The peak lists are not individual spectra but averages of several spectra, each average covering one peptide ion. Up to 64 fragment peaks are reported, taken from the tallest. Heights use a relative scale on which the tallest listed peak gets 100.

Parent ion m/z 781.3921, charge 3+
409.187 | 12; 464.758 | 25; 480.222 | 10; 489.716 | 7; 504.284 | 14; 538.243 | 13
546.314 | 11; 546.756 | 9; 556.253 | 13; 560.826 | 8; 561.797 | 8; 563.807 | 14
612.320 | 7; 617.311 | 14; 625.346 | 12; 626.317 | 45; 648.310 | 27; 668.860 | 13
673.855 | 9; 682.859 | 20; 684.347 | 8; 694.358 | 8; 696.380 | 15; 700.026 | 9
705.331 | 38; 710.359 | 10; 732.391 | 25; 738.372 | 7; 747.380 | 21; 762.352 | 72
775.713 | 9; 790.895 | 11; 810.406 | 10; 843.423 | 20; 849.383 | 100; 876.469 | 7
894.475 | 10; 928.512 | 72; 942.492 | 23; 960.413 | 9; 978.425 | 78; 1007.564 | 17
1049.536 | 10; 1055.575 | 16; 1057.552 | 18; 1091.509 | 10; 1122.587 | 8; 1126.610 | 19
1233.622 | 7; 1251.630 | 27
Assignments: 409.19 (y3), 480.22 (y4), 648.31 (y6), 705.33 (y7), 762.35 (y8), 849.38 (y9), 978.43 (y10), 489.72 (y10++), 1091.51 (y11), 1049.54 (y20++), 700.03 (y20+++), 556.25 (b5), 684.35 (b6), 894.48 (b8), 1007.56 (b9), 504.28 (b9++), 1122.59 (b10), 561.80 (b10++), 1251.63 (b11), 626.32 (b11++), 682.86 (b12++), 747.38 (b13++), 790.90 (b14++), 960.41 (y10-H2O), 538.24 (b5-H2O), 876.47 (b8-H2O), 1233.62 (b11-H2O), 617.31 (b11-H2O++), 673.86 (b12-H2O++), 738.37 (b13-H2O++), 810.41 (b15-H2O++), 775.71 (parent-NH3+++)
Proposed sequence: EDPTLKPILDEIESGGPAAMMK [99%]
Modified residues: none
Elemental formula: C101H168N24O35S2

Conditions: Organism: Zea mays. Fragmentation method: CID.